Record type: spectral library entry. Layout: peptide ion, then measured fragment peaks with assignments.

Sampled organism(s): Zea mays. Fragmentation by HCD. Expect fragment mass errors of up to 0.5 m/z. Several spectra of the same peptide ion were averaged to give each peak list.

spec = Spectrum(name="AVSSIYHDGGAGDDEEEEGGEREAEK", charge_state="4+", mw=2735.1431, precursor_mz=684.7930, x=np.array([129.40,136.05,143.13,147.15,171.14,175.17,270.23,272.26,288.25,301.18,438.50,588.46,631.79,636.11,642.49,668.43,676.12,687.51,696.55,706.31,754.18,760.60,827.68,840.14,850.37,856.37,857.23,875.53,876.44,888.45,889.46,932.68,990.22,991.12,1004.60,1005.65,1058.71,1059.69,1133.56,1140.19]), I=np.array([1197,902,6652,1475,1744,917,1242,964,810,1071,1492,870,837,4826,1741,2443,1181,859,1111,3017,1289,2530,1267,1309,1273,10000,1949,2151,1189,823,807,2749,3985,1119,1217,899,3107,1240,1013,1203]), label=["","Imm-Y","a2","y1","b2","","","","","","y8 2+","","y11 2+","","","","","","y12 2+","y20 3+","y13 2+","y21 3+","","y15 2+","","y24 3+","","y8 or y16 2+","","","","y18 2+","y19 2+","","y9","y9 13C","y20 2+ or b11","","y10","y21 2+"])
Conf.: 0.99